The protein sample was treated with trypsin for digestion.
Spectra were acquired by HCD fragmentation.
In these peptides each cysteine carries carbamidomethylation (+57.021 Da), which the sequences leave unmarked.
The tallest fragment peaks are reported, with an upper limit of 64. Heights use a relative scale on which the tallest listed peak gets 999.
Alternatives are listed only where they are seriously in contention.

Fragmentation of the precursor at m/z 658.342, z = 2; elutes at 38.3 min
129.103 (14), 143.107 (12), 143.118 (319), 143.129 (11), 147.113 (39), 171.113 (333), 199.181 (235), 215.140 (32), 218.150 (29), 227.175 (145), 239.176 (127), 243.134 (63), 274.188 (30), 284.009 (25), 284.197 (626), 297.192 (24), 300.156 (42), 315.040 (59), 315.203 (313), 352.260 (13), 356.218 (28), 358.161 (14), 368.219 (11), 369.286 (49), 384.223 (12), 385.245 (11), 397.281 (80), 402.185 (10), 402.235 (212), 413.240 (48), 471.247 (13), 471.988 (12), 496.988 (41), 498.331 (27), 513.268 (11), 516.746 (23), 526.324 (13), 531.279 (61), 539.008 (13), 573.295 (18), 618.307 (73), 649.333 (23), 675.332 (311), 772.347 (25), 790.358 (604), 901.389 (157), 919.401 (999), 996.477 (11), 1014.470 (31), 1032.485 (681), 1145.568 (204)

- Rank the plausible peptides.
  GILLEDGSESPAK
Probability correct: 99%

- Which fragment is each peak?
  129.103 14 y(1)-H2O
143.107 12 ?
143.118 319 a(2)
143.129 11 ?
147.113 39 y(1)
171.113 333 b(2)
199.181 235 int(IL-CO)
215.140 32 int(LE-CO)
218.150 29 y(2)
227.175 145 int(IL)
239.176 127 ?
243.134 63 int(LE)
274.188 30 ?
284.009 25 ?
284.197 626 b(3)
297.192 24 y(3)-H2O
300.156 42 ?
315.040 59 ?
315.203 313 y(3)
352.260 13 ?
356.218 28 int(LLE)
358.161 14 int(LED)
368.219 11 ?
369.286 49 a(4)
384.223 12 y(4)-H2O
385.245 11 ?
397.281 80 b(4)
402.185 10 ?
402.235 212 y(4)
413.240 48 ?
471.247 13 int(LLED)
471.988 12 ?
496.988 41 ?
498.331 27 a(5)
513.268 11 y(5)-H2O
516.746 23 y(10)++
526.324 13 b(5)
531.279 61 y(5)
539.008 13 ?
573.295 18 ?
618.307 73 y(6)
649.333 23 p-H2O++
675.332 311 y(7)
772.347 25 y(8)-H2O
790.358 604 y(8)
901.389 157 y(9)-H2O
919.401 999 y(9)
996.477 11 ?
1014.470 31 y(10)-H2O
1032.485 681 y(10)
1145.568 204 y(11)